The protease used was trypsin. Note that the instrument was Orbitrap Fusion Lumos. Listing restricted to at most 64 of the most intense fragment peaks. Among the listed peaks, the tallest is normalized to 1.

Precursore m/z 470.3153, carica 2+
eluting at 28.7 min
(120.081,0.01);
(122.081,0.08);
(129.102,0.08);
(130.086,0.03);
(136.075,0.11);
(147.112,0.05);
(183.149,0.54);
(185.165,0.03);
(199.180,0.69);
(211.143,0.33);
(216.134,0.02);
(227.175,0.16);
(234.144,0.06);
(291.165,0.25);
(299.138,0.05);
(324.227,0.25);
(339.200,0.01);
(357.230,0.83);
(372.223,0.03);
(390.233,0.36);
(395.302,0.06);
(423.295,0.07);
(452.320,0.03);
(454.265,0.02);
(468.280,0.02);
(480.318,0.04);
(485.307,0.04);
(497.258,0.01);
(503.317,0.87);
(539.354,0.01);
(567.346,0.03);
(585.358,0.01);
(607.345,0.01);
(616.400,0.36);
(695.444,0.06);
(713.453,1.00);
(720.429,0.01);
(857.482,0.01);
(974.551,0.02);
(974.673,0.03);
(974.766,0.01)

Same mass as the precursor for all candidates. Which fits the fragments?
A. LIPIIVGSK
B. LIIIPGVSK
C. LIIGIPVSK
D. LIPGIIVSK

Option A, LIPIIVGSK.

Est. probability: 99%
Fragment matches: {"y1-H2O": 129.102, "y1-NH3": 130.086, "y1": 147.112, "internal-IP-CO": 183.149, "a2": 199.180, "internal-IP": 211.143, "y2-H2O": 216.134, "b2": 227.175, "y2": 234.144, "y3": 291.165, "b3": 324.227, "y7²⁺": 357.230, "y4-H2O": 372.223, "y4": 390.233, "internal-PIIV": 423.295, "internal-PIIVG": 480.318, "y5-H2O": 485.307, "y5": 503.317, "internal-PIIVGS": 567.346, "y6": 616.400, "y7-H2O": 695.444, "y7": 713.453}